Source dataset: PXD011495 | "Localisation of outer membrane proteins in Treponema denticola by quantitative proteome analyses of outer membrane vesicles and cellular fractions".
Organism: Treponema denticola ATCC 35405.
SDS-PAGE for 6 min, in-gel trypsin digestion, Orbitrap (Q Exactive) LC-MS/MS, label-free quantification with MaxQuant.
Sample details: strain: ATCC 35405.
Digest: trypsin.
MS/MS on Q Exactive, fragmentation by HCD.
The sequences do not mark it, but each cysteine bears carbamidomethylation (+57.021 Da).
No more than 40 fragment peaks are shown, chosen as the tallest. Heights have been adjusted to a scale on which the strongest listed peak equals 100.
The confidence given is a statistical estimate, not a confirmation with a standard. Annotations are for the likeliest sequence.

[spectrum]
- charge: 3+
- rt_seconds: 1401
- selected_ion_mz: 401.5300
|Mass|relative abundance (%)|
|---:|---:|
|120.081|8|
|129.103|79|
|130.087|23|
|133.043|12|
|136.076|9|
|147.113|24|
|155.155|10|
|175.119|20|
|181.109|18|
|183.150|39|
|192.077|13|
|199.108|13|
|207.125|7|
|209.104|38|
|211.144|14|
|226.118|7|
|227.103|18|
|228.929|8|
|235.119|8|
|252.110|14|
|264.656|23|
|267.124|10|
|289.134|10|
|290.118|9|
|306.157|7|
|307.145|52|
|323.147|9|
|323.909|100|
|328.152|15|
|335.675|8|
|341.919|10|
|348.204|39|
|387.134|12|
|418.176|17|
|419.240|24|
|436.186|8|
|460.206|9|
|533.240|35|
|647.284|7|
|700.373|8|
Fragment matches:
147.113,y1
307.145,y2
436.186,y3
533.240,y4
267.124,y4++
647.284,y5
211.144,b2
348.204,b3
419.240,b4
335.675,b6++
129.103,y1-H2O
130.087,y1-NH3
289.134,y2-H2O
290.118,y2-NH3
418.176,y3-H2O
183.150,a2
323.147,int. AHN
387.134,int. PEC
460.206,int. HAHN
133.043,C(cam) immonium
Interpretation: (+26.02)-IAHAHNPECK
Confidence: 90%
PTMs: an acetaldehyde adduct on the N-terminus | Theoretical neutral mass: 1201.5662 Da | Matched intensity: 55% | Bond coverage: 8 of 9 | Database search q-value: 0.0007 | Source protein: L-methionine gamma-lyase (megL, Q73KL7) | Protein positions: 175-184 | Species: Treponema denticola | Stretches of unproven order: I1-A2